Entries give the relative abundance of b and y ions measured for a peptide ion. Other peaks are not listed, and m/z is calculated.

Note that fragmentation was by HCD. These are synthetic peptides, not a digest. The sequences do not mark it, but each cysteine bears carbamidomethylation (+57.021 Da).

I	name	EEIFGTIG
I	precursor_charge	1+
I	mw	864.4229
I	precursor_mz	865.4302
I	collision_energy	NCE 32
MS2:
	189.123; 11 = y2
	259.092; 100 = b2
	290.171; 4 = y3
	347.193; 3 = y4
	372.177; 59 = b3
	494.261; 5 = y5
	519.245; 7 = b4
	576.266; 3 = b5
	677.314; 9 = b6
END

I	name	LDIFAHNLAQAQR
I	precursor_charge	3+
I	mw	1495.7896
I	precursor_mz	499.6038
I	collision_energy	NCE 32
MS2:
	175.119; 17 = y1
	229.118; 65 = b2
	303.178; 9 = y2
	342.202; 5 = b3
	374.215; 30 = y3
	406.208; 3 = b7++
	469.252; 100 = y8++
	502.273; 53 = y4
	504.770; 41 = y9++
	573.310; 59 = y5
	578.305; 60 = y10++
	634.847; 54 = y11++
	686.394; 32 = y6
	692.360; 58 = y12++
	697.367; 3 = b6
	800.437; 61 = y7
	811.410; 12 = b7
	924.494; 3 = b8
	937.496; 21 = y8
	995.531; 2 = b9
	1008.533; 14 = y9
	1155.602; 4 = y10
END

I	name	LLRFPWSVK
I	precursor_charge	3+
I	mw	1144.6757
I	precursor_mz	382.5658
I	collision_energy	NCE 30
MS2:
	147.113; 75 = y1
	192.142; 5 = b3++
	227.175; 4 = b2
	246.181; 25 = y2
	265.676; 3 = b4++
	308.676; 5 = y5++
	314.202; 9 = b5++
	333.213; 44 = y3
	383.277; 34 = b3
	460.261; 34 = y7++
	516.803; 100 = y8++
	519.293; 19 = y4
	530.345; 36 = b4
	616.345; 11 = y5
	763.414; 6 = y6
	813.477; 2 = b6
	900.509; 1 = b7
END

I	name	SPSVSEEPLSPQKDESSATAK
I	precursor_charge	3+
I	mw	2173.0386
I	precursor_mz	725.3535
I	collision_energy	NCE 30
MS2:
	147.113; 5 = y1
	185.092; 26 = b2
	218.150; 3 = y2
	272.124; 13 = b3
	319.198; 3 = y3
	371.193; 8 = b4
	390.235; 2 = y4
	458.225; 3 = b5
	468.735; 2 = y9++
	477.267; 1 = y5
	564.299; 3 = y6
	581.291; 18 = y11++
	587.267; 3 = b6
	624.807; 12 = y12++
	693.341; 4 = y7
	716.310; 9 = b7
	729.875; 41 = y14++
	794.397; 16 = y15++
	808.368; 7 = y8
	813.362; 1 = b8
	858.918; 17 = y16++
	902.434; 100 = y17++
	926.447; 3 = b9
	936.463; 4 = y9
	951.968; 20 = y18++
	995.484; 45 = y19++
	1013.479; 2 = b10
	1014.474; 3 = b20++
	1044.011; 1 = y20++
	1161.575; 14 = y11
	1248.607; 4 = y12
	1458.743; 4 = y14
END

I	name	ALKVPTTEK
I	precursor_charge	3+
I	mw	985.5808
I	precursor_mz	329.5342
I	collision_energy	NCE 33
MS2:
	147.113; 79 = y1
	185.128; 26 = b2
	276.155; 38 = y2
	288.155; 16 = y5++
	313.223; 18 = b3
	377.203; 83 = y3
	412.292; 88 = b4
	478.251; 40 = y4
	575.304; 100 = y5
	674.372; 32 = y6
END

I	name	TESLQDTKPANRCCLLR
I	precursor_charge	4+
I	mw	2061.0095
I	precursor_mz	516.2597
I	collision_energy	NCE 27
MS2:
	231.098; 17 = b2
	318.130; 2 = b3
	387.199; 3 = y9+++
	463.580; 5 = y11+++
	501.922; 2 = y12+++
	544.608; 10 = y13+++
	580.295; 29 = y9++
	582.303; 8 = y14+++
	611.314; 100 = y15+++
	644.342; 2 = y10++
	654.328; 14 = y16+++
	694.866; 6 = y11++
	752.380; 11 = y12++
	816.409; 10 = y13++
END

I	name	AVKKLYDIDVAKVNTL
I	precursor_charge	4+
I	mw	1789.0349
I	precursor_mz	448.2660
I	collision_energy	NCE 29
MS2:
	132.102; 54 = y1
	171.113; 21 = b2
	233.150; 9 = y2
	299.208; 6 = b3
	352.229; 2 = b6++
	409.742; 26 = b7++
	427.303; 3 = b4
	430.248; 2 = y8++
	466.284; 15 = b8++
	481.957; 6 = b13+++
	519.971; 14 = b14+++
	523.798; 100 = b9++
	540.387; 7 = b5
	553.654; 5 = b15+++
	573.332; 19 = b10++
	574.356; 11 = y5
	608.850; 16 = b11++
	645.393; 9 = y6
	672.898; 4 = b12++
	703.450; 7 = b6
	722.432; 6 = b13++
	779.454; 6 = b14++
	818.477; 12 = b7
	931.561; 4 = b8
	1046.588; 11 = b9
	1145.656; 2 = b10
	1216.694; 4 = b11
END

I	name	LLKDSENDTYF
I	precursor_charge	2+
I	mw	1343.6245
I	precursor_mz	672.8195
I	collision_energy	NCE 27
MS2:
	166.086; 67 = y1
	227.175; 19 = b2
	329.150; 100 = y2
	355.270; 3 = b3
	430.197; 4 = y3
	458.225; 13 = b8++
	470.297; 11 = b4
	508.748; 38 = b9++
	557.329; 6 = b5
	590.280; 4 = b10++
	659.267; 2 = y5
	686.372; 13 = b6
	800.415; 14 = b7
	915.442; 31 = b8
	1016.490; 100 = b9
	1118.464; 29 = y9
	1179.553; 29 = b10
	1231.548; 5 = y10
END

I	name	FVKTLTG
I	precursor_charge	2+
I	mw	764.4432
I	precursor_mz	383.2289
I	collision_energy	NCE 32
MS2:
	177.087; 98 = y2
	247.144; 24 = b2
	290.171; 6 = y3
	375.239; 8 = b3
	391.219; 8 = y4
	476.287; 39 = b4
	519.314; 100 = y5
	589.371; 15 = b5
	618.382; 31 = y6
END